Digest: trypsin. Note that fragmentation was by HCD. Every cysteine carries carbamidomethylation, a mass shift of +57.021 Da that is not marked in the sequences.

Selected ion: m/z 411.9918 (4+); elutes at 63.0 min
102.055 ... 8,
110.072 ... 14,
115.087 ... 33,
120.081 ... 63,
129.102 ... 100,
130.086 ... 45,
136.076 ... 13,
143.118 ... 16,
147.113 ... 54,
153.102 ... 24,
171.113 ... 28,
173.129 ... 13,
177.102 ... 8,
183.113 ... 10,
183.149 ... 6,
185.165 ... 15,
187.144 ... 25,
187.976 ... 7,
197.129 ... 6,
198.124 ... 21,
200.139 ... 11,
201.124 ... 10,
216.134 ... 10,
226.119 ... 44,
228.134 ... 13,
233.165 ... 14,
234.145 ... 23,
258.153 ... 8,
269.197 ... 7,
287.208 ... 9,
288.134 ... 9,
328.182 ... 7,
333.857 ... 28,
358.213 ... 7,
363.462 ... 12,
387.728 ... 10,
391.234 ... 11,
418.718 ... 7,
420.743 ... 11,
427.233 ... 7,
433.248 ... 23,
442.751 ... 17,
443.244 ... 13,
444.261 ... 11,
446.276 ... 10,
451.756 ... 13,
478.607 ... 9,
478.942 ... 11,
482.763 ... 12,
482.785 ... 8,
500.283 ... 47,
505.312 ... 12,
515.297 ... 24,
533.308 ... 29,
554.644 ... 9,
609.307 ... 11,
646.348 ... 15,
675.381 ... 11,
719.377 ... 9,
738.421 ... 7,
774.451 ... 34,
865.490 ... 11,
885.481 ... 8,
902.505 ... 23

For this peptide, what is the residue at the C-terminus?
K (lysine).

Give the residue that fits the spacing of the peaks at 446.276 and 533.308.
Delta = 87.032; match: serine (S) (residue mass 87.032).

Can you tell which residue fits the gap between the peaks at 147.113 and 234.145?
Between the peaks lies a gap of 87.032, matching serine (S), for which the residue mass is 87.032.

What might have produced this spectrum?
KVFASLPQVERGVSK
Certainty: 99%

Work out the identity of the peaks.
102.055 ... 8 [imm. E],
110.072 ... 14 [?],
115.087 ... 33 [?],
120.081 ... 63 [imm. F],
129.102 ... 100 [y1-H2O+],
130.086 ... 45 [y1-NH3+],
136.076 ... 13 [?],
143.118 ... 16 [?],
147.113 ... 54 [y1+],
153.102 ... 24 [?],
171.113 ... 28 [?],
173.129 ... 13 [internal SL-CO],
177.102 ... 8 [?],
183.113 ... 10 [internal SL-H2O],
183.149 ... 6 [?],
185.165 ... 15 [?],
187.144 ... 25 [?],
187.976 ... 7 [?],
197.129 ... 6 [?],
198.124 ... 21 [internal PQ-CO],
200.139 ... 11 [internal QV-CO],
201.124 ... 10 [internal SL],
216.134 ... 10 [y2-H2O+],
226.119 ... 44 [internal PQ],
228.134 ... 13 [internal QV],
233.165 ... 14 [?],
234.145 ... 23 [y2+],
258.153 ... 8 [b5-H2O++],
269.197 ... 7 [?],
287.208 ... 9 [?],
288.134 ... 9 [?],
328.182 ... 7 [?],
333.857 ... 28 [y9+++],
358.213 ... 7 [b3-NH3+],
363.462 ... 12 [?],
387.728 ... 10 [y7++],
391.234 ... 11 [?],
418.718 ... 7 [?],
420.743 ... 11 [?],
427.233 ... 7 [?],
433.248 ... 23 [?],
442.751 ... 17 [y8-H2O++],
443.244 ... 13 [y8-NH3++],
444.261 ... 11 [?],
446.276 ... 10 [b4+],
451.756 ... 13 [y8++],
478.607 ... 9 [?],
478.942 ... 11 [?],
482.763 ... 12 [?],
482.785 ... 8 [?],
500.283 ... 47 [y9++],
505.312 ... 12 [a5+],
515.297 ... 24 [b5-H2O+],
533.308 ... 29 [b5+],
554.644 ... 9 [?],
609.307 ... 11 [?],
646.348 ... 15 [?],
675.381 ... 11 [y6+],
719.377 ... 9 [?],
738.421 ... 7 [?],
774.451 ... 34 [y7+],
865.490 ... 11 [?],
885.481 ... 8 [y8-NH3+],
902.505 ... 23 [y8+]

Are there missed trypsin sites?
2, after K1 and R11.

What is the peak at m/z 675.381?
The identity of the m/z 675.381 peak is y6+: the last 6 residues (ERGVSK), charge 1+.

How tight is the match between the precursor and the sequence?
+1.3 ppm, based on a calculated m/z of 411.9912.

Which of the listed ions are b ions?
b4 and b5.